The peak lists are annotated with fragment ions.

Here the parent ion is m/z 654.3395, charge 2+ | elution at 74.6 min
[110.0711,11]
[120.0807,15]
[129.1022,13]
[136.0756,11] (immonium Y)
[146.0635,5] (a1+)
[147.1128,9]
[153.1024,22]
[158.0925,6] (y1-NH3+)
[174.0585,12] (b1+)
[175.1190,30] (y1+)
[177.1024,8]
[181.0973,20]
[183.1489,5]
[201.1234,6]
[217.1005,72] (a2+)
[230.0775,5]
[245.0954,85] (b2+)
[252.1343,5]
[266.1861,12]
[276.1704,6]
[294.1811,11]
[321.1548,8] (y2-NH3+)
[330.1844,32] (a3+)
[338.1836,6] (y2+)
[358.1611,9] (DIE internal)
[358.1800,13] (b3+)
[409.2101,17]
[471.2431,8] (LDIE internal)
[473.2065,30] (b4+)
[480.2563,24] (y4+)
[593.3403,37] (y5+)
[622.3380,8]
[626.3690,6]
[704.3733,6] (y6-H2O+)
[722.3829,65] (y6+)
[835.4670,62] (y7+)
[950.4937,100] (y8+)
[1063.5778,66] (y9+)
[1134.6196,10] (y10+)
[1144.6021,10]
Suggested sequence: [Acetyl]-MALDIEIAAYR, secure
Elemental formula: C58H94N14O18S; Calculated monoisotopic mass: 1306.6591 Da; Intensity explained: 78%; Backbone bonds with an ion: 9 of 10

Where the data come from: Taxonomy: Homo sapiens. Sample conditions: clinical group: histologically normal; time: adult; material: spinal cord; extract: SDS-PAGE gel protein fractionation; method: gel fractionation, LTQ Orbitrap Elite; fraction: 05. Digestion of the proteins employed trypsin. Spectra were acquired by HCD fragmentation.